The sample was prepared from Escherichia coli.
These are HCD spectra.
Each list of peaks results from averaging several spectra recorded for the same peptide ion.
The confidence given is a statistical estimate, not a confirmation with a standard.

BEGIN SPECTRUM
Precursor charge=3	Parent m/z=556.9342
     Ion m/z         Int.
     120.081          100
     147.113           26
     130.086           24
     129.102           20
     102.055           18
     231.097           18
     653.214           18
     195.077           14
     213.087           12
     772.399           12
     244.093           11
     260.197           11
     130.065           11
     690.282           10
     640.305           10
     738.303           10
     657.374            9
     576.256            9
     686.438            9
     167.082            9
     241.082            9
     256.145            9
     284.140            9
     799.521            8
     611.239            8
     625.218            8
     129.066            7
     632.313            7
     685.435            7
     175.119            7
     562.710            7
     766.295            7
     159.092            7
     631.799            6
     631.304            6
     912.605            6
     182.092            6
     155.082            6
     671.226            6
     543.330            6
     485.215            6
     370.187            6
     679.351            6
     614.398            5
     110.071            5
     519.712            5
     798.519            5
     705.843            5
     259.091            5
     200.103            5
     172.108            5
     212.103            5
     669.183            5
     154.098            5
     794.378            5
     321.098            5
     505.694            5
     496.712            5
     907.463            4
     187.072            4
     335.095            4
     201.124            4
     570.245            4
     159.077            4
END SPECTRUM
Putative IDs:
1) EEFGGELIDGGPWLK with a sodium ion in place of a proton (+21.982 Da) (unlocalised)	99%
Organism: Escherichia coli
Identified fragments: {"y1": 147.113, "y2": 260.197, "y4": 543.330, "y6": 657.374, "y7": 794.378, "y8": 907.463, "y12^2": 632.313, "y13^2": 705.843, "b2": 259.091, "y1-18": 129.102, "y1-17": 130.086, "b2-18": 241.082, "a1": 102.055, "a2": 231.097, "int. GP": 155.082, "int. GE-28": 159.077, "int. GE": 187.072, "int. GGP": 212.103, "int. GGE": 244.093, "int. PW-28": 256.145, "int. PW": 284.140, "Imm-F": 120.081, "Imm-W": 159.092}